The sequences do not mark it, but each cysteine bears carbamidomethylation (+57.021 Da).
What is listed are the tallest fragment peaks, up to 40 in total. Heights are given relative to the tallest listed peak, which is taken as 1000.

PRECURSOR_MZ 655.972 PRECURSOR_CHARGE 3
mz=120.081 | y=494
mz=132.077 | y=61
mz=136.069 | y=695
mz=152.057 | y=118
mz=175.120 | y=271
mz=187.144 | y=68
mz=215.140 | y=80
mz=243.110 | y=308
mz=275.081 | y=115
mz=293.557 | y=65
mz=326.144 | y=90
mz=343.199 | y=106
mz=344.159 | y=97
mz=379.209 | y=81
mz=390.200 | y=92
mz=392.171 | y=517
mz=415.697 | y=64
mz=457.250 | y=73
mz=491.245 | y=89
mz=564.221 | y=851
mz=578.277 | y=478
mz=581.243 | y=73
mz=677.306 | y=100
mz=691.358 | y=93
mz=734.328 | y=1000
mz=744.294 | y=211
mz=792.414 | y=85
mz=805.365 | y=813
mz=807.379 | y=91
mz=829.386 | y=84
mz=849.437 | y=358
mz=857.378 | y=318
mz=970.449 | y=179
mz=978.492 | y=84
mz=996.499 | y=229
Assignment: LTQMSVNCNLAGLGDCGR
Certainty: fairly confident
Other possibilities: none close
Elemental formula: C77H132N26O28S3
Intensity explained: 46%
Backbone bonds with an ion: 8 of 17
Taxon: Brucella abortus
Observed mass: 1964.894 Da
Residues the ladder does not order: L1-T2, M4-L10, G14-D15, C16-G17
Peak annotations: {"y1 +R": 175.120, "y3 +CG": 392.171, "y5 +GD": 564.221, "y6 +L": 677.306, "y7 +G": 734.328, "y8 +A": 805.365, "b2 +LT": 215.140, "b3 +Q": 343.199, "a2": 187.144, "internal NC": 275.081}
Likely also present: YPSGHSDILFGTISTNEK/3 at m/z 655.99, with y3 390.200, y4 491.245, y5 578.277, b7 744.294, y7 792.414, y8 849.437, b8 857.378, y9 996.499

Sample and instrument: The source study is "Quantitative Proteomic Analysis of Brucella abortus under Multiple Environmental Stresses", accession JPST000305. The sample is from Brucella abortus. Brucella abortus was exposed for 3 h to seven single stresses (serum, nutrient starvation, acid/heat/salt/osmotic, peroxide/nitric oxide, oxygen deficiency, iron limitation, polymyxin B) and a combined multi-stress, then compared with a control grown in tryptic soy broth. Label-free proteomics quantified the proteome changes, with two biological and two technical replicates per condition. Sample details: strain: 104-M; material: cells. Proteins were digested with trypsin. The experiment used Q Exactive as its mass spectrometer.